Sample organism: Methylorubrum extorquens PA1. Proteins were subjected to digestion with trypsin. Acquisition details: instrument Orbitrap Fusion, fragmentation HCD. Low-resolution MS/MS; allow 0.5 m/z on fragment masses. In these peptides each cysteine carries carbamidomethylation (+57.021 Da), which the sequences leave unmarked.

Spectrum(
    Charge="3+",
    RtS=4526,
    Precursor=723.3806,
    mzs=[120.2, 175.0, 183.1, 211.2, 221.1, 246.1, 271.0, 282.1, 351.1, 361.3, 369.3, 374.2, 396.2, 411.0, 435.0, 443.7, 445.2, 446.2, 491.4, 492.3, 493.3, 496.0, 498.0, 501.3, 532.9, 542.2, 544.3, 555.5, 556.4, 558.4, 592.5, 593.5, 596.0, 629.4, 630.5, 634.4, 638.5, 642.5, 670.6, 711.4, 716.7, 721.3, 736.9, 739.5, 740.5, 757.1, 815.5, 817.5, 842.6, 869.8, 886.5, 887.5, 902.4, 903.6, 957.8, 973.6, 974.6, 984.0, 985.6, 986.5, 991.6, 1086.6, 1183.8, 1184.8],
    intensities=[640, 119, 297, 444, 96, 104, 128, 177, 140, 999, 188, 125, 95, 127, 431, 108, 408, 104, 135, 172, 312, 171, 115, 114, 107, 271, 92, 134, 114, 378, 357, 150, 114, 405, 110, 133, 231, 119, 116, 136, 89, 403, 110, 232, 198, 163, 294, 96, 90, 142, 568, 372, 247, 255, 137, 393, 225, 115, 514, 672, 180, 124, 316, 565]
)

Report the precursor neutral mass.
2167.120 Da [(m/z − 1.00728) × 3].

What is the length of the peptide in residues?
22 residues.

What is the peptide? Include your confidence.
HGAGPAFTFVPLASGEALAQAR (99%)

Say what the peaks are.
y3: 374.2
y4: 445.2
y5: 558.4
y6: 629.4
y8: 815.5
y9: 902.4
y10: 973.6
y11: 1086.6
y12: 1183.8
y12 2+: 592.5
b6: 491.4
b7: 638.5
b8: 739.5
b9: 886.5
b9 2+: 443.7
b10: 985.6
b10 2+: 493.3
y15-H2O 2+: 757.1
b11-H2O 2+: 532.9
a8: 711.4
y2 or b6 2+: 246.1
F immonium: 120.2
y4 M+1: 446.2
y6 M+1: 630.5
b9 M+1: 887.5
y10 M+1: 974.6